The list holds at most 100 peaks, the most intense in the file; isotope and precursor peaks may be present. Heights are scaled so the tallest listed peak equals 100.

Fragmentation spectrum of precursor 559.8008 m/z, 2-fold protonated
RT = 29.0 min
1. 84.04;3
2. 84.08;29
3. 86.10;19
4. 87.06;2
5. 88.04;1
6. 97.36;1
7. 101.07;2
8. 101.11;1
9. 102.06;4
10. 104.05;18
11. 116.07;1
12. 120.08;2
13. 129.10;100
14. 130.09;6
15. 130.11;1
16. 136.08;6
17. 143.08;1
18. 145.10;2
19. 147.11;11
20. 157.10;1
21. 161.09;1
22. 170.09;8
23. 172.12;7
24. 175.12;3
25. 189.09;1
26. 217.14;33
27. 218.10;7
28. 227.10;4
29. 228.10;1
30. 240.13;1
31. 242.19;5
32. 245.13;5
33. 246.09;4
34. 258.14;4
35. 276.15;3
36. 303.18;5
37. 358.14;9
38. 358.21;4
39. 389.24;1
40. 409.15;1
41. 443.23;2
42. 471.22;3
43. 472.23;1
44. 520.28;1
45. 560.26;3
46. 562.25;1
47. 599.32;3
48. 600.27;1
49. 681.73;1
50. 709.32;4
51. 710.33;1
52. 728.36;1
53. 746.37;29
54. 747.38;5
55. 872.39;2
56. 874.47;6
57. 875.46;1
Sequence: MLKPEMIEK
How sure: 99%
Close rivals: n/a
Calculated mass: 1117.5875 Da
Precursor mass error: -0.4 ppm
Share of listed intensity explained: 78%
Cleavages seen: 6 of 8
Source protein: Bacterial non-heme ferritin (ftnA, P0A9A0)
Location: 1-9
Protein's organism: Escherichia coli
Measured neutral mass: 1117.587 Da
What each peak is: imm. E-H2O 84.04, imm. K-NH3 84.08, imm. L/I 86.10, imm. K 101.11, imm. E 102.06, imm. M 104.05, y1-H2O 129.10, y1-NH3 130.09, y1-H2O iso1 130.11, y1 147.11, a2 217.14, b2 245.13, y2-H2O 258.14, y2 276.15, int PEM 358.14, y3 389.24, int PEMI 471.22, int PEMI iso1 472.23, y4 520.28, b5 599.32, int PEMIE 600.27, y6-H2O 728.36, y6 746.37, y6 iso1 747.38, y7 874.47

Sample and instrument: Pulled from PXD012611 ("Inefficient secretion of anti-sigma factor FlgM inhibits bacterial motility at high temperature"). Biological source: Escherichia coli. Recorded for this sample: run type: fraction series; material: cells; pool: peptides of all growth temperatures (37°C and 42°C); extract: high pH reversed-phase peptide fraction. The sample was digested using trypsin. The peptides were measured on Q Exactive.